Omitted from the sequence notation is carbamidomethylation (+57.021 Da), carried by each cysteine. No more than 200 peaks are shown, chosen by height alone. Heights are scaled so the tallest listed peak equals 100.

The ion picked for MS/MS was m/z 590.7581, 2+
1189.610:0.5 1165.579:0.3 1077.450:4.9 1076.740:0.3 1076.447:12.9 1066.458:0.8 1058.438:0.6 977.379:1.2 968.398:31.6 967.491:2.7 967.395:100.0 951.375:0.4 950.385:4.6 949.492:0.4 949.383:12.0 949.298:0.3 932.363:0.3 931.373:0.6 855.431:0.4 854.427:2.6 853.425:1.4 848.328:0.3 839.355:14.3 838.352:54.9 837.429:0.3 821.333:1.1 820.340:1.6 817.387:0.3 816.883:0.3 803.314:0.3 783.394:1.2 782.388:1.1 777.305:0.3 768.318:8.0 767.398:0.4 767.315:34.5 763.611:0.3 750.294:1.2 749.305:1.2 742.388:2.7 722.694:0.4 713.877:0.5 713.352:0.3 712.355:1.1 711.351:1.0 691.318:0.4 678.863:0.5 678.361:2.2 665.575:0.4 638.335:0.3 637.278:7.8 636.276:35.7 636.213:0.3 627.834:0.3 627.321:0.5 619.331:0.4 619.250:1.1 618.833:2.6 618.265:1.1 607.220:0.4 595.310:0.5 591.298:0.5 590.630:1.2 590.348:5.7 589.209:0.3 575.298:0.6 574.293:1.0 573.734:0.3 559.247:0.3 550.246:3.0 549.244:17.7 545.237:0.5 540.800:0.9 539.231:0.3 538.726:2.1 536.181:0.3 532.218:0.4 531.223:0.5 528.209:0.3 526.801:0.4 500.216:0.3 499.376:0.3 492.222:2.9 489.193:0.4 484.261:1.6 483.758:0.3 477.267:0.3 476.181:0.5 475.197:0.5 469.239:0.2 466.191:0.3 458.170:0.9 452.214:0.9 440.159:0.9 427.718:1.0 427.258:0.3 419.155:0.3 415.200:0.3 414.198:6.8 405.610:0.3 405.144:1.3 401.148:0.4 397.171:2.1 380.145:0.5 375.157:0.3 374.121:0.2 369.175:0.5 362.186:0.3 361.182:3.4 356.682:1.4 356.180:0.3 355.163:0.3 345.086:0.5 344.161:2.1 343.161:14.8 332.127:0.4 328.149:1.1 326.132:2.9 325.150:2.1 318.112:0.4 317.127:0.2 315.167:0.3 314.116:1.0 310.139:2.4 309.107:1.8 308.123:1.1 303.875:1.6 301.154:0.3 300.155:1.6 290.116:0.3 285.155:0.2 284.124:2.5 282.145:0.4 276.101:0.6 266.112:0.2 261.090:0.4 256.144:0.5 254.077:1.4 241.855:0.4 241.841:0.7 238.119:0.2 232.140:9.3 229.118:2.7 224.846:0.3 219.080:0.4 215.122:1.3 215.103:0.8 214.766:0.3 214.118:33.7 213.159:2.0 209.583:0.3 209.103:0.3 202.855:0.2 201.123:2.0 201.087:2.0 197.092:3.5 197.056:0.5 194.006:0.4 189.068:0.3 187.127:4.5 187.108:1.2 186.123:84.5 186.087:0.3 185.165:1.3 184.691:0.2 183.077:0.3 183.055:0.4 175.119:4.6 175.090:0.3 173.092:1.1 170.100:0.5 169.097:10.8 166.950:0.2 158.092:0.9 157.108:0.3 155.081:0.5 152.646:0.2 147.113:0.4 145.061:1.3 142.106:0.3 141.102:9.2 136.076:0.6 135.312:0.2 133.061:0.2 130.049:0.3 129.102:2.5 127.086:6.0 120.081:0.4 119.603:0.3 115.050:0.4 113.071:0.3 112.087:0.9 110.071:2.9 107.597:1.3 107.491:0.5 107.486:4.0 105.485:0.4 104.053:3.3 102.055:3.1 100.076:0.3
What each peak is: 175.119 y1+ | 232.140 y2+ | 361.182 y3+ | 492.222 y4+ | 549.244 y5+ | 636.276 y6+ | 767.315 y7+ | 838.352 y8+ | 967.395 y9+ | 1066.458 y10+ | 214.118 b2+ | 343.161 b3+ | 414.198 b4+ | 545.237 b5+ | 157.108 y1-H2O+ | 158.092 y1-NH3+ | 475.197 y4-NH3+ | 532.218 y5-NH3+ | 618.265 y6-H2O+ | 619.250 y6-NH3+ | 749.305 y7-H2O+ | 750.294 y7-NH3+ | 375.157 y7-H2O++ | 821.333 y8-NH3+ | 197.092 b2-NH3+ | 325.150 b3-H2O+ | 326.132 b3-NH3+ | 397.171 b4-NH3+ | 528.209 b5-NH3+ | 186.123 a2+ | 315.167 a3+ | 145.061 SG internal | 173.092 EA-CO internal | 183.077 EA-H2O internal | 189.068 GM internal | 201.087 EA internal | 201.123 VE-CO internal | 219.080 MS internal | 229.118 VE internal | 261.090 ME internal | 276.101 MSG internal | 282.145 VEA-H2O internal | 290.116 AMS internal | 300.155 VEA internal | 314.116 EAM-H2O internal | 318.112 GME internal | 332.127 EAM internal | 405.144 SGME internal | 419.155 EAMS internal | 102.055 Imm-E | 104.053 Imm-M | 112.087 Imm-R-NH3 | 187.127 a2+ iso1 | 215.122 b2+ iso1 | 344.161 b3+ iso1 | 362.186 y3+ iso1 | 415.200 b4+ iso1 | 550.246 y5+ iso1 | 637.278 y6+ iso1 | 768.318 y7+ iso1 | 839.355 y8+ iso1 | 968.398 y9+ iso1
Peptide: NVEAMSGMEGR 0.99
Mods: none | Chemical formula: C45H77N15O18S2 | Theoretical neutral mass: 1179.5012 Da | Explained intensity: 76% | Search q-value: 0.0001 | From protein: Troponin I, slow skeletal muscle (TNNI1, P19237) | Position in protein: 164-174 | Species: Homo sapiens | Measured neutral mass: 1179.502 Da | Order not shown by the fragments: none

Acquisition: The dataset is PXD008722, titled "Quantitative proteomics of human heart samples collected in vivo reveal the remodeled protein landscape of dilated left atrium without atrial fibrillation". The sample was taken from Homo sapiens. Sample conditions: material: right atrium biopsy; clinical group: mitral valve regurgitation; fraction: 2. The protease here was trypsin. Instrument: Q Exactive (fragmentation by HCD).